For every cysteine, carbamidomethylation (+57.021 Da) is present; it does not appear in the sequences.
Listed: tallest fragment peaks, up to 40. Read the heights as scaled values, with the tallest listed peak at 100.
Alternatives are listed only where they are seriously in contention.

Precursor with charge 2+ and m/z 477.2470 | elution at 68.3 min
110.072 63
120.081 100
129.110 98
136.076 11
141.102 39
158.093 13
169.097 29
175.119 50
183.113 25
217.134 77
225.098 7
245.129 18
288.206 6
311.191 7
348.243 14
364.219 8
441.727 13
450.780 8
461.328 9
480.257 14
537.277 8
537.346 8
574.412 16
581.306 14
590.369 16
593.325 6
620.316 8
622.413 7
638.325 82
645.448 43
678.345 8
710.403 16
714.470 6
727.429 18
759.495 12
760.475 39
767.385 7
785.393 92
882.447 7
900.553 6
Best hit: APFGTTGFR
Confidence in the match: 99%
Modified residues: none | Elemental formula: C44H64N12O12 | Precursor mass error: +2.9 ppm | Intensity explained: 55% | Backbone bonds with an ion: 6 of 8 | Source protein: Transmembrane protein 121B (TMEM121B, Q9BXQ6) | Residues: 345-353 | Protein's organism: Homo sapiens | Measured neutral mass: 952.479 Da | Order not fixed by the main ion series: T6-F8
Annotated peaks:
110.072 63 n/a
120.081 100 imm. F
129.110 98 n/a
136.076 11 n/a
141.102 39 a2
158.093 13 y1-NH3
169.097 29 b2
175.119 50 y1
183.113 25 n/a
217.134 77 int PF-CO
225.098 7 n/a
245.129 18 int PF
288.206 6 n/a
311.191 7 n/a
348.243 14 n/a
364.219 8 n/a
441.727 13 y8++
450.780 8 n/a
461.328 9 n/a
480.257 14 y4
537.277 8 n/a
537.346 8 n/a
574.412 16 n/a
581.306 14 y5
590.369 16 n/a
593.325 6 n/a
620.316 8 y6-H2O
622.413 7 n/a
638.325 82 y6
645.448 43 n/a
678.345 8 n/a
710.403 16 n/a
714.470 6 n/a
727.429 18 n/a
759.495 12 n/a
760.475 39 n/a
767.385 7 y7-H2O
785.393 92 y7
882.447 7 y8
900.553 6 n/a

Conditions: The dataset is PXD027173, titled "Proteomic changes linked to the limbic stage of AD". Sample species: Homo sapiens. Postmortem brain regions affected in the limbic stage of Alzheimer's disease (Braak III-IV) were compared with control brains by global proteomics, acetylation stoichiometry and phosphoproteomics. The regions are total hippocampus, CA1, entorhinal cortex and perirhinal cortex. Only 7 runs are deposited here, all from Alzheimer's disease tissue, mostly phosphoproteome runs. The sample: material: brain tissue, entorhinal cortex; clinical group: Alzheimer's disease (Braak stage III-IV); extract: NAS-d3 chemical acetylation, unenriched peptides (global proteome and acetylome). The proteins had been digested by trypsin. For these measurements the instrument was Q Exactive HF and fragmentation was done by HCD.